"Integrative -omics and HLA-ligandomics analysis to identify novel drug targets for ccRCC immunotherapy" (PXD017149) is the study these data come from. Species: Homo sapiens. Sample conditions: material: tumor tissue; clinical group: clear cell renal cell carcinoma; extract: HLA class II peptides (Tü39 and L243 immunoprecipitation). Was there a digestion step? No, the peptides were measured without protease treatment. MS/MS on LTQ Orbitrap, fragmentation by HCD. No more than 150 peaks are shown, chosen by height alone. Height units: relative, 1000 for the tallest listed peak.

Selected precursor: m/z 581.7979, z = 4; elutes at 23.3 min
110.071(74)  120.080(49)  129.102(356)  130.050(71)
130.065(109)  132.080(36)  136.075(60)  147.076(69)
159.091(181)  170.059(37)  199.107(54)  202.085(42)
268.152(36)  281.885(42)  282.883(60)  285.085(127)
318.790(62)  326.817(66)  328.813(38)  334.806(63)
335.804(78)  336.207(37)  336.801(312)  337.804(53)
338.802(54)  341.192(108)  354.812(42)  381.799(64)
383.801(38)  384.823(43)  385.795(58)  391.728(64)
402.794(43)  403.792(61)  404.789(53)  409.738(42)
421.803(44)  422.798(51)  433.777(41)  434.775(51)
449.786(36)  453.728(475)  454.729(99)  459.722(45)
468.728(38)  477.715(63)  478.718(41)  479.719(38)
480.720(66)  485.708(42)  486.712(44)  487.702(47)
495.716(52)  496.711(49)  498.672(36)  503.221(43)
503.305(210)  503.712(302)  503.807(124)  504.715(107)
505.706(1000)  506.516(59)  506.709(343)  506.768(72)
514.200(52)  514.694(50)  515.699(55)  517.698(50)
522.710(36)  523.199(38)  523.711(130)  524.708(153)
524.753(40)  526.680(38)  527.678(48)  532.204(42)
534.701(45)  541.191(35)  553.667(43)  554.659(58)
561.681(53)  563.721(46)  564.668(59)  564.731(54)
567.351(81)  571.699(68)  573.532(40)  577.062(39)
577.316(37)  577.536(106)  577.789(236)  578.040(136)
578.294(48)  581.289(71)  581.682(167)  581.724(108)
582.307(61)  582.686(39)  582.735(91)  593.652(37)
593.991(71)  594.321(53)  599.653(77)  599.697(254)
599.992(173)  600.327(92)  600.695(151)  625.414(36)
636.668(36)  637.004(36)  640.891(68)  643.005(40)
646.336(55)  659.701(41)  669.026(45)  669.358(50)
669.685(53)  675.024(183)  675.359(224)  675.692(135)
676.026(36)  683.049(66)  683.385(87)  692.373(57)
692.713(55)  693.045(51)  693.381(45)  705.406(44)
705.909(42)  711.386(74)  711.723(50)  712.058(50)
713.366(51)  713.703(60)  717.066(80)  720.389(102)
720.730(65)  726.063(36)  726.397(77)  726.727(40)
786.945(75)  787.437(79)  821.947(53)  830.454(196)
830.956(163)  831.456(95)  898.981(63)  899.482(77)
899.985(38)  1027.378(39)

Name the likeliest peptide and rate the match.
WDPEHSYEFKHSRPKKPR
Estimated confidence: near certain, 99%
Lower-ranked matches: nothing close

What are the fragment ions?
625.414 (y5+), 434.775 (y7++), 503.305 (y8++), 567.351 (y9++), 640.891 (y10++), 705.406 (y11++), 786.945 (y12++), 830.454 (y13++), 898.981 (y14++), 599.653 (y14+++), 675.024 (y16+++), 506.516 (y16++++), 713.366 (y17+++), 522.710 (b8++), 821.947 (y13-NH3++), 577.536 (prec-NH3++++), 110.071 (imm. H), 120.080 (imm. F), 136.075 (imm. Y), 159.091 (imm. W), 503.807 (y8++ isotope), 506.768 (y16++++ isotope), 577.789 (prec-NH3++++ isotope), 578.040 (prec-NH3++++ 2nd isotope), 578.294 (prec-NH3++++ 3rd isotope), 675.359 (y16+++ isotope), 675.692 (y16+++ 2nd isotope), 676.026 (y16+++ 3rd isotope), 705.909 (y11++ isotope), 713.703 (y17+++ isotope), 830.956 (y13++ isotope), 831.456 (y13++ 2nd isotope), 899.482 (y14++ isotope), 899.985 (y14++ 2nd isotope)